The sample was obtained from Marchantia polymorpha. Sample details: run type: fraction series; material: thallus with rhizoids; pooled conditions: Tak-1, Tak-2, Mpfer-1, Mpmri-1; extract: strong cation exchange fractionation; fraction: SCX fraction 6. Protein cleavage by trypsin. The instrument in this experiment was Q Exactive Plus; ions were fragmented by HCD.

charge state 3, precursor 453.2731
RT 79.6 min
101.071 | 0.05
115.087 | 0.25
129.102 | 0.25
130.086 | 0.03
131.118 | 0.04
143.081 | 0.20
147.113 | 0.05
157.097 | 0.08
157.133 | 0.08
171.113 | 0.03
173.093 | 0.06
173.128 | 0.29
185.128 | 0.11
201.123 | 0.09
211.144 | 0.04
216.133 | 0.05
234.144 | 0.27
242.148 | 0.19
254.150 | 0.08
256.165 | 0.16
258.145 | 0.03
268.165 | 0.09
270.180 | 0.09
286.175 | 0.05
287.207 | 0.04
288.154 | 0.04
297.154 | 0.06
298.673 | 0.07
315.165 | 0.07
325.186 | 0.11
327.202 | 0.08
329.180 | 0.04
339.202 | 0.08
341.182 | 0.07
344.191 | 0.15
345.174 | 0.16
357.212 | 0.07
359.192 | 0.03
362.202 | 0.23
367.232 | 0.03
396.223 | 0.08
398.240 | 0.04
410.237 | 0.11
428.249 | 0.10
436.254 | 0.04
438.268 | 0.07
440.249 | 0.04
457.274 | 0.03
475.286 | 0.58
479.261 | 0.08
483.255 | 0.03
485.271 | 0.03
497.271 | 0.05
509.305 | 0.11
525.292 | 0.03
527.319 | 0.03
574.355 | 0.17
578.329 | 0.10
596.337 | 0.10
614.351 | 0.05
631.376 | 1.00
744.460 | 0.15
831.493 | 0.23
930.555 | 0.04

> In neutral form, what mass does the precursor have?
(m/z − 1.00728) × 3 = 1356.797 Da.

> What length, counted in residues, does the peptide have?
Peptide length = 14 residues.

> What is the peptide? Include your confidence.
  AAIATVSLGVLQSK (prob. 99%)

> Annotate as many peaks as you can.
147.113 [y1+], 234.144 [y2+], 362.202 [y3+], 475.286 [y4+], 574.355 [y5+], 631.376 [y6+], 744.460 [y7+], 831.493 [y8+], 930.555 [y9+], 143.081 [b2+], 256.165 [b3+], 327.202 [b4+], 428.249 [b5+], 527.319 [b6+], 614.351 [b7+], 129.102 [y1-H2O+], 130.086 [y1-NH3+], 216.133 [y2-H2O+], 344.191 [y3-H2O+], 345.174 [y3-NH3+], 173.093 [y3-NH3++], 457.274 [y4-H2O+], 410.237 [b5-H2O+], 509.305 [b6-H2O+], 596.337 [b7-H2O+], 115.087 [a2+], 157.097 [int(GV)], 157.133 [int(AI-CO)], 171.113 [int(LG)], 173.128 [int(TV-CO)], 185.128 [int(AI)], 201.123 [int(TV)], 242.148 [int(LQ)], 258.145 [int(SLG)], 268.165 [int(IAT-H2O)], 270.180 [int(LGV)], 286.175 [int(IAT)], 288.154 [int(TVS)], 329.180 [int(LQS)], 357.212 [int(AIAT)], 359.192 [int(ATVS)], 398.240 [int(GVLQ)], 101.071 [imm Q]

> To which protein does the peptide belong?
Amine oxidase domain-containing protein (AXG93_1988s1270, A0A176VX22), residues 272 to 285 (other genes whose proteins hold it: 1).